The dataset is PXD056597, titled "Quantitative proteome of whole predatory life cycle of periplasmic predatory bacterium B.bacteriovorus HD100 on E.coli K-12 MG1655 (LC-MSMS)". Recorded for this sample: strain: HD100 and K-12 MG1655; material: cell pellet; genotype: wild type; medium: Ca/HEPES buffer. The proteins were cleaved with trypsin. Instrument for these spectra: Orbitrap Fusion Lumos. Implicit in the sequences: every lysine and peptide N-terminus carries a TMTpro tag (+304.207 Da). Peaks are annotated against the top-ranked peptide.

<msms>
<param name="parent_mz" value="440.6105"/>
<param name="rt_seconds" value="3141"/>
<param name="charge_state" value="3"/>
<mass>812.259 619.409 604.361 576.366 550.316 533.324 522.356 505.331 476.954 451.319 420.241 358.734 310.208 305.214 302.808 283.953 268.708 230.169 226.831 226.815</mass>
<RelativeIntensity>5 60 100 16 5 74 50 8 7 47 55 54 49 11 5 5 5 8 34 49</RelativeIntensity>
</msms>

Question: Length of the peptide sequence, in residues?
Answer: 7 residues in total.

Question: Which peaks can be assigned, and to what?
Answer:
y1 +K 451.32
y2 +A 522.36
y3 +P 619.41
y3++ 310.21
y4++ +P 358.73
b1 +D 420.24
b2 +L 533.32
b3 +A 604.36
a2 505.33
a3 576.37
tag ion 305.21

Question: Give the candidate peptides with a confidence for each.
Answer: DLAPPAK
Est. probability: 0.99